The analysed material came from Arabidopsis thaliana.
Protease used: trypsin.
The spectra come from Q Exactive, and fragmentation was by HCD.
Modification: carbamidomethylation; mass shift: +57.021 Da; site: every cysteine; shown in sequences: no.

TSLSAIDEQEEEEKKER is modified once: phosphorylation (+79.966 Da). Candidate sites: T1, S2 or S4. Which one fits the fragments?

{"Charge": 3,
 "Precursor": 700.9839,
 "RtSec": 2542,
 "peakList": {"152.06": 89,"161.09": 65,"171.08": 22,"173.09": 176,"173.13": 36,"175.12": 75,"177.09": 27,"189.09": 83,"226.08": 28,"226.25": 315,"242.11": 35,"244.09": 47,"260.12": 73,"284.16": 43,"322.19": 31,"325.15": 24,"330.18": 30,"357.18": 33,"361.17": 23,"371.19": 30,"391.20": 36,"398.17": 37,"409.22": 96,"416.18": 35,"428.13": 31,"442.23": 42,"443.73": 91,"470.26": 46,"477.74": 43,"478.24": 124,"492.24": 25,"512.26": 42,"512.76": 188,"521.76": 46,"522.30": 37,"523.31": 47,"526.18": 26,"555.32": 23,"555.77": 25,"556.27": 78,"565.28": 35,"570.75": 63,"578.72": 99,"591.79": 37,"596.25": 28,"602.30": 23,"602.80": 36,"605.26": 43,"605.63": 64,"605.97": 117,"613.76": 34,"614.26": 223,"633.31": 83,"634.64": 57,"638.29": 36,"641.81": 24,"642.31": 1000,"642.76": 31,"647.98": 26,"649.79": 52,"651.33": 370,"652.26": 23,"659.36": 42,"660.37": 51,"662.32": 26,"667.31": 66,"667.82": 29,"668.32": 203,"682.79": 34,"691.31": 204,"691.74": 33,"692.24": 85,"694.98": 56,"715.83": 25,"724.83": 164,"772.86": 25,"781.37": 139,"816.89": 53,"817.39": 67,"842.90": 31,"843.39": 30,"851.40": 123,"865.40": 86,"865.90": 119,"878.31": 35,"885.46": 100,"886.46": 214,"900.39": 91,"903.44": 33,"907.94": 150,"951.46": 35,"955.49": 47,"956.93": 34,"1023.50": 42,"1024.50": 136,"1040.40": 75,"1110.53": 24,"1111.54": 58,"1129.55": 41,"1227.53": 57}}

Localization to S4 is in line with b2 at 189.09, y14^2 at 900.39 and y15^2 at 956.93; localization to S2 is not. The fragment evidence, b2 at 189.09, y14^2 at 900.39 and y15^2 at 956.93, agrees with S4 but not with T1. The modified residue is S4: TSLS[Phospho]AIDEQEEEEKKER.

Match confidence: 99%
Ion assignments: 175.12 y1, 602.80 y9^2, 667.31 y10^2, 724.83 y11^2, 781.37 y12^2, 816.89 y13^2, 900.39 y14^2, 956.93 y15^2, 638.29 y15^3, 189.09 b2, 715.83 y11-H2O^2, 772.86 y12-NH3^2, 851.40 y14-H3PO4^2, 907.94 y15-H3PO4^2, 951.46 y16-H3PO4^2, 171.08 b2-H2O, 284.16 b3-H2O, 371.19 b4-H3PO4, 442.23 b5-H3PO4, 555.32 b6-H3PO4, 161.09 a2, 668.32 parent-H3PO4^3, 694.98 parent-H2O^3, 817.39 y13^2 iso1